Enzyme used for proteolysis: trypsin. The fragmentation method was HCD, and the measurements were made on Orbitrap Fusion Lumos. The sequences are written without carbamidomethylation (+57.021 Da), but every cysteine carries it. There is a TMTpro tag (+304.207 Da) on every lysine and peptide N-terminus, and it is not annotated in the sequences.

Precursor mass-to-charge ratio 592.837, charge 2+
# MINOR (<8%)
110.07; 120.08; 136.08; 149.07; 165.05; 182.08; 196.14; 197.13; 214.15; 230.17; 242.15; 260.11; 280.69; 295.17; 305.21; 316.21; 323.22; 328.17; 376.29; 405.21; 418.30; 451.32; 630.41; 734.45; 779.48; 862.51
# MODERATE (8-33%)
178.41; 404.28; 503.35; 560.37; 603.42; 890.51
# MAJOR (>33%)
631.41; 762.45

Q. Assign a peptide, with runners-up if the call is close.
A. VVGAMQLY
Match probability: 99%
Other possibilities: none

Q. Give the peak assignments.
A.
ion	m/z
imm(Y)	136.08
y1	182.08
internal QL-CO	214.15
internal QL	242.15
internal MQ	260.11
y2	295.17
tag ion	305.21
a1	376.29
b1	404.28
y3-H2O	405.21
b2	503.35
b3	560.37
a4	603.42
b4	631.41
a5	734.45
b5	762.45
a6	862.51
b6	890.51

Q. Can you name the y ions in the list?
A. y1 and y2.

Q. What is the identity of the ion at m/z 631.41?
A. The peak at m/z 631.41 belongs to b4, i.e. the first 4 residues (VVGA), charge 1+.